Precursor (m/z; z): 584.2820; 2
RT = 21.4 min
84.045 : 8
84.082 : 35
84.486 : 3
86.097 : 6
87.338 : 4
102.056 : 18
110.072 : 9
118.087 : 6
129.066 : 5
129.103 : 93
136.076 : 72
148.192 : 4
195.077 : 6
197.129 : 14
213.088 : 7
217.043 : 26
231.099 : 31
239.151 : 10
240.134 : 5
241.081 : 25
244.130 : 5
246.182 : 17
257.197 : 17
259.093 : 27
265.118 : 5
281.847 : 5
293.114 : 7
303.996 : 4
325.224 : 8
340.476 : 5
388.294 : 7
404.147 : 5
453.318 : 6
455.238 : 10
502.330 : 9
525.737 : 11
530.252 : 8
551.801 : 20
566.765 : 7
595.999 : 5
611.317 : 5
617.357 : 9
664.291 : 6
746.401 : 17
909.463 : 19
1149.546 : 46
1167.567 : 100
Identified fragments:
* 118.087 = y1 +V
* 246.182 = y2 +K
* 502.330 = y4 +KQ
* 617.357 = y5 +D
* 746.401 = y6 +E
* 909.463 = y7 +Y
* 455.238 = y7++
* 259.093 = b2 +EE
* 525.737 = b8++
* 241.081 = b2-H2O
* 404.147 = b3-H2O
* 102.056 = a1
* 231.099 = a2
* 84.045 = Imm-E-H2O
* 84.082 = Imm-K-NH3
* 136.076 = Imm-Y
Candidates, best first:
1) EEYEDKQKV	99%
Molecular formula: C50H78N12O20 | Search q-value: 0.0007 | Protein match: Unconventional myosin-XVIIIa (MYO18A, Q92614) | Position in protein: 1617-1625 | Observed mass: 1166.549 Da

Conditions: Taxon: Homo sapiens. Sample conditions: extract: MHC class I immunoprecipitated peptides. There was no protease digestion in this experiment. Data acquired on orbitrap.